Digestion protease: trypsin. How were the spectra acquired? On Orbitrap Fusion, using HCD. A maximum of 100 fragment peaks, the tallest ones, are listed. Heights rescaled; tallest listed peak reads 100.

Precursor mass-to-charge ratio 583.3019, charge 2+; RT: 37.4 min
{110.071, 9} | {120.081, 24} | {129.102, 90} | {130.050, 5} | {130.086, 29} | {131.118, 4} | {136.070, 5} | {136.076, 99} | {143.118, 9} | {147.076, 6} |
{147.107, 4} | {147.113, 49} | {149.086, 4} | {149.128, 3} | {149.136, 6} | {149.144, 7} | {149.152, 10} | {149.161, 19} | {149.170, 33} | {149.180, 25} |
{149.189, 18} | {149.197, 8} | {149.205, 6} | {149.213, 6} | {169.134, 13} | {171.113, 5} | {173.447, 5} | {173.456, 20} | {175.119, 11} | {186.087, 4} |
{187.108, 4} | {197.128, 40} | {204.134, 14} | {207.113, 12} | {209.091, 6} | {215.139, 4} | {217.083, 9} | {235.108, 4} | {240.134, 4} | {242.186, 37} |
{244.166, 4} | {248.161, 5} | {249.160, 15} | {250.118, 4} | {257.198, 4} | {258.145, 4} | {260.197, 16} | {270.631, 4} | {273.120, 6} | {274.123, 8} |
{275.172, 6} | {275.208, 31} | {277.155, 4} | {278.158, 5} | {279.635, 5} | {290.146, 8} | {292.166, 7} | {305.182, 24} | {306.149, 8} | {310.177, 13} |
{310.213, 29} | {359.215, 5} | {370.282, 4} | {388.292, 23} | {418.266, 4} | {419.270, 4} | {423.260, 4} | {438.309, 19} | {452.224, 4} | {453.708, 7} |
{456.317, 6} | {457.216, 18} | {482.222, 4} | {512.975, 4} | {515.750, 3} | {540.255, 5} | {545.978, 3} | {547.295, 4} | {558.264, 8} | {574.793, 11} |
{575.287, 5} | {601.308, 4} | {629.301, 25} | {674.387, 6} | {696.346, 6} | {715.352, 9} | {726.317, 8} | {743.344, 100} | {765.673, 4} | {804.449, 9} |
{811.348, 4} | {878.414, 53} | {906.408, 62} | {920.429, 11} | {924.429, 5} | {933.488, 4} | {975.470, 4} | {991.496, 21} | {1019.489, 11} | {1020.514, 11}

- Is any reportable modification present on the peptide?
  Modifications to report: none.

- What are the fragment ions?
  y1-18: 129.10
y1-17: 130.09
Imm-Y: 136.08
y1: 147.11
y2-18: 242.19
y2: 260.20
b5-18^2: 270.63
b5^2: 279.64
b6-18^2: 306.15
y3: 423.26
b8^2: 453.71
b4: 457.22
b5-18: 540.26
b5: 558.26
precursor-17^2: 574.79
a6: 601.31
b6: 629.30
a7: 715.35
b7-17: 726.32
b7: 743.34
a8: 878.41
b8: 906.41
a9: 991.50
b9: 1019.49

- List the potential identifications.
  RANDTANYIK
Confidence: secure
Alternative assignments: none

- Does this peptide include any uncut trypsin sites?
  1, after R1.

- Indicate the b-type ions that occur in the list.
  b4, b5, b6, b7, b8 and b9.

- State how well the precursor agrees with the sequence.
  Error +0.4 ppm vs. calculated m/z 583.3016.

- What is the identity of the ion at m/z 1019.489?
  Assignment for m/z 1019.489: b9, i.e. the first 9 residues (RANDTANYI), charge 1+.